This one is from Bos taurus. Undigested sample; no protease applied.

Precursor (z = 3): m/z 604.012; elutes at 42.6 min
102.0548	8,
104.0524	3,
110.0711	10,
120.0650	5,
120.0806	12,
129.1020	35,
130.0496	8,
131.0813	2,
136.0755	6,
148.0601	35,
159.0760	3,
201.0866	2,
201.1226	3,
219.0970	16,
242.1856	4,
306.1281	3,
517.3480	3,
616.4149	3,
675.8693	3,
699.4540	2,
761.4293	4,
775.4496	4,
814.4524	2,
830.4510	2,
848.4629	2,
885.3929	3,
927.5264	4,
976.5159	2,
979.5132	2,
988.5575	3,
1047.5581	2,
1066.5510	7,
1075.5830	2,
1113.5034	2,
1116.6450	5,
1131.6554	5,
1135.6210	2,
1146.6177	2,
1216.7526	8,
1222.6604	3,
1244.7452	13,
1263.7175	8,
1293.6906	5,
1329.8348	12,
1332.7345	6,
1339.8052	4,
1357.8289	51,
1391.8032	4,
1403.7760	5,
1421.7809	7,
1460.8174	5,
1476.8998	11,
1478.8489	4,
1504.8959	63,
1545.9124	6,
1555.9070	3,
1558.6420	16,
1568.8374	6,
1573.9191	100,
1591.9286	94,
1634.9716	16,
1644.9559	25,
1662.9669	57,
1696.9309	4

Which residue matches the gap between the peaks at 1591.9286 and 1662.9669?
For a gap of 71.0383, the match is alanine (A), with residue mass 71.0371.

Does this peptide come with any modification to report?
No.

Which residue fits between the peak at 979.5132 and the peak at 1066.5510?
The spacing comes out at 87.0378. That corresponds to serine (S), residue mass 87.0320.

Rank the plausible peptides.
LKKFVQSGSRLLFSAE
Confidence: high

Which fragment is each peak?
y1 148.0601, y2 219.0970, y3 306.1281, y9 979.5132, y10 1066.5510, y14 1568.8374, y15 1696.9309, b2 242.1856, b4 517.3480, b5 616.4149, b10 1131.6554, b11 1244.7452, b12 1357.8289, b13 1504.8959, b14 1591.9286, b15 1662.9669, y1-H2O 130.0496, y2-H2O 201.0866, b12-H2O 1339.8052, b14-H2O 1573.9191, b15-H2O 1644.9559, a11 1216.7526, a12 1329.8348, a13 1476.8998, a15 1634.9716, internal SA-CO 131.0813, internal SA 159.0760, imm E 102.0548, imm F 120.0806

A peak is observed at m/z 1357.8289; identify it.
The signal at m/z 1357.8289 is annotated b12: the first 12 residues (LKKFVQSGSRLL), charge 1+.

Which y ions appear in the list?
y1, y2, y3, y9, y10, y14 and y15.